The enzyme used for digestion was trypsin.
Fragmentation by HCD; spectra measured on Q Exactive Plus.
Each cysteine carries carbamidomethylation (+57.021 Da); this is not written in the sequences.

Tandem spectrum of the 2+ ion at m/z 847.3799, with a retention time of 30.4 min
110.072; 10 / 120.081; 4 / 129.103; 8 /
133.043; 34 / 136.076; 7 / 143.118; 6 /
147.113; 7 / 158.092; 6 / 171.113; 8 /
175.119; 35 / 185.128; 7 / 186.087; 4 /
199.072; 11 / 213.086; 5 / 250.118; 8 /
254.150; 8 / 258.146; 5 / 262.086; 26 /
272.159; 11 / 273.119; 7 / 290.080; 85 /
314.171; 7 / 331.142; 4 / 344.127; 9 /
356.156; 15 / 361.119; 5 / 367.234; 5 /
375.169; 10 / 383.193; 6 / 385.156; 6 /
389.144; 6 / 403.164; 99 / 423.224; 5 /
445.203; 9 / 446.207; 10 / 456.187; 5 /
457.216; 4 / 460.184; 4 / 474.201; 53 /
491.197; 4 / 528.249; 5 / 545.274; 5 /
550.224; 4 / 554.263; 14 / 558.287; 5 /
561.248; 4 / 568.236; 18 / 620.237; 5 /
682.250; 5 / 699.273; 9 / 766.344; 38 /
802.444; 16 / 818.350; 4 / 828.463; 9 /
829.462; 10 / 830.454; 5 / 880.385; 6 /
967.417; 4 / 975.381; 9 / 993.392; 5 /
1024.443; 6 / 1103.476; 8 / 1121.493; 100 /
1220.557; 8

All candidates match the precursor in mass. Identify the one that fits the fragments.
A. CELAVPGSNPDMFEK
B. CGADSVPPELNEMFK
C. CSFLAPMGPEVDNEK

A fits best.

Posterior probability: 0.99
Peak annotations: 1121.493 [y10], 403.164 [b3], 290.080 [b2], 474.201 [b4], 766.344 [y6], 133.043 [a1], 262.086 [a2], 568.236 [int(PGSNPD)], 356.156 [int(PGSN)], 554.263 [y4], 446.207 [a4], 375.169 [a3], 344.127 [int(PDM)], 254.150 [int(VPG)], 171.113 [int(AV)], 1103.476 [y10-H2O], 1220.557 [y11], 129.103 [y1-H2O], 185.128 [int(LA)], 314.171 [int(ELA)], 147.113 [y1], 1024.443 [y9], 143.118 [int(AV-CO)], 385.156 [b3-H2O], 880.385 [y7], 620.237 [int(PDMFE)], 423.224 [y3], 213.086 [int(PD)], 258.146 [y2-H2O], 456.187 [b4-H2O], 120.081 [imm F], 491.197 [int(PDMF)], 561.248 [y10(2+)], 967.417 [y8]